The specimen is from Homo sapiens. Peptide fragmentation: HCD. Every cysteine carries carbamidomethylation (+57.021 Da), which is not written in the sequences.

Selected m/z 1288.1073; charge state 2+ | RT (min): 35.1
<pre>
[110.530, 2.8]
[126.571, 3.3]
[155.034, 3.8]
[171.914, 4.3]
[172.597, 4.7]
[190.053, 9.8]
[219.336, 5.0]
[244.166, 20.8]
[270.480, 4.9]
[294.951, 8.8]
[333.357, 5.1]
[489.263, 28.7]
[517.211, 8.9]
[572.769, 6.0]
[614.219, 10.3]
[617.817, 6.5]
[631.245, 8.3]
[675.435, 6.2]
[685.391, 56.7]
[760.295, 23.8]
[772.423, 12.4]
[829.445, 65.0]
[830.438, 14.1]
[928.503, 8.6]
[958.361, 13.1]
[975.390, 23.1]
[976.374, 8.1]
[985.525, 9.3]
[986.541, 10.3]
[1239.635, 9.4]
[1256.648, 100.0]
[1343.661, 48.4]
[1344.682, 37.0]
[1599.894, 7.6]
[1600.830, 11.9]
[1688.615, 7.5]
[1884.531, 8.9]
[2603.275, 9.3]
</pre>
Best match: [Acetyl]-M[Oxidation]VNNNENTGSLSPSSGVGSPVSGTPK
Confidence in the match: confident
Also possible: none found
Modifications: acetylation on the N-terminus and oxidation on M1; Molecular formula: C104H171N31O43S; Bond coverage: 14 of 25; Taxon: Homo sapiens; Stretches of unproven order: V2-N4, N7-T8, G9-L11, P13-S15, P20-V21, S22-T24, P25-K26
Fragment matches:
y_2 +PK	244.166
y_5 +SGT	489.263
y_7 +PV	685.391
y_8 +S	772.423
y_9 +G	829.445
y_10 +V	928.503
y_11 +G	985.525
y_14 +PSS	1256.648
y_15 +S	1343.661
y_18 +GSL	1600.830
b_1 +[Acetyl]-M[Oxidation]	190.053
b_4 +VNN	517.211
b_5 +N	631.245
b_6 +E	760.295
b_8 +NT	975.390
y_14-NH3	1239.635
b_5-NH3	614.219
b_8-NH3	958.361